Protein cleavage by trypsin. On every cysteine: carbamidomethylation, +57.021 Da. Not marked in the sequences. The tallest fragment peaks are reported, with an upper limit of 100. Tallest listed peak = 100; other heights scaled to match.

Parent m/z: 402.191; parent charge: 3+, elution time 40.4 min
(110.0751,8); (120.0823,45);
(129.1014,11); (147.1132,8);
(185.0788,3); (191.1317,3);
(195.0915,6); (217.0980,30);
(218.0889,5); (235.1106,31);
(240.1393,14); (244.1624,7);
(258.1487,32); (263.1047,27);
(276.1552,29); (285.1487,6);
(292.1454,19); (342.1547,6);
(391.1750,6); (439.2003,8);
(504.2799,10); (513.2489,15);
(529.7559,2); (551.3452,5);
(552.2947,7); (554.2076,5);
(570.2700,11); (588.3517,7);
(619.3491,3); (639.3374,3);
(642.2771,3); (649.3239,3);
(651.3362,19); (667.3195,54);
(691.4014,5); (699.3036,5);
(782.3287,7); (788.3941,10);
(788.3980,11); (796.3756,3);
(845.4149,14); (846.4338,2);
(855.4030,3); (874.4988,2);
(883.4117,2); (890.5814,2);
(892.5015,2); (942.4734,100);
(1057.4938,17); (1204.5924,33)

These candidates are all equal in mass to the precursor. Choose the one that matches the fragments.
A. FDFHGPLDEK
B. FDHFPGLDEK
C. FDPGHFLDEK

The answer is C, FDPGHFLDEK. Count the b and y ions that match: 6 for A, 6 for B and 8 for C.

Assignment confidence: confident, 99%
Assignments:
942.47 y8
667.32 int. PGHFLD
120.08 imm F
258.15 y2-H2O
235.11 a2
276.16 y2
263.10 b2
651.34 y5
1057.49 y9
513.25 int. HFLD
845.41 y7
129.10 y1-H2O
788.39 y6
147.11 y1
552.29 int. PGHFL
342.15 b6-H2O(2+)
796.38 b7-H2O